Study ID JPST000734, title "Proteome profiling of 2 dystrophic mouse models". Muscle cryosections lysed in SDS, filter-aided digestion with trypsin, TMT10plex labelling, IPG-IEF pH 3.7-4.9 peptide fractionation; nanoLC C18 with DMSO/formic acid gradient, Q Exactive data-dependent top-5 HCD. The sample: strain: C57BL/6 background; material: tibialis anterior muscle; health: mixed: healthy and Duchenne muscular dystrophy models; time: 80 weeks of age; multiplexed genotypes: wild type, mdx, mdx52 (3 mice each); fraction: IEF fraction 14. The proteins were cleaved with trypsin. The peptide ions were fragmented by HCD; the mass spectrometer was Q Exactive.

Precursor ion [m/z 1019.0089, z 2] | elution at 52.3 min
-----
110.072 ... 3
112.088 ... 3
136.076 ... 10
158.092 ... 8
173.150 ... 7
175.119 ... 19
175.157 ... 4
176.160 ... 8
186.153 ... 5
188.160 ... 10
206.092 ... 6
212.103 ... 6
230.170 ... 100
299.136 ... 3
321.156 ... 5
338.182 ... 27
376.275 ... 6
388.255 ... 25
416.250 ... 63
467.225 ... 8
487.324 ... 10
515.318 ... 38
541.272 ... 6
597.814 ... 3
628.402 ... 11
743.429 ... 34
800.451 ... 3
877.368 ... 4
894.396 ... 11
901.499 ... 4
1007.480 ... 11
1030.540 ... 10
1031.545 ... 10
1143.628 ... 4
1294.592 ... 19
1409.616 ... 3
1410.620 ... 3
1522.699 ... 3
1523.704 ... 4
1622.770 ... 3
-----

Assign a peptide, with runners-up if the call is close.
1. [TMT6plex]-WVLN[Deamidated]GTELPNSEEYR (0.99)

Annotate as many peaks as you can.
175.119 -> y1, 338.182 -> y2, 467.225 -> y3, 894.396 -> y7, 1007.480 -> y8, 1294.592 -> y11, 1409.616 -> y12, 1522.699 -> y13, 416.250 -> b1, 515.318 -> b2, 628.402 -> b3, 743.429 -> b4, 800.451 -> b5, 901.499 -> b6, 1030.540 -> b7, 1143.628 -> b8, 158.092 -> y1-NH3, 321.156 -> y2-NH3, 877.368 -> y7-NH3, 388.255 -> a1, 487.324 -> a2, 212.103 -> int(PN), 299.136 -> int(PNS), 112.088 -> imm. R-NH3, 136.076 -> imm. Y, 230.170 -> tag ion, 1031.545 -> b7+i, 1410.620 -> y12+i, 1523.704 -> y13+i

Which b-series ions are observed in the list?
b1, b2, b3, b4, b5, b6, b7 and b8.

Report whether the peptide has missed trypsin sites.
Zero.

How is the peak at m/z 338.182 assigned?
The signal at m/z 338.182 corresponds to y2, namely the last 2 residues (YR), charge 1+.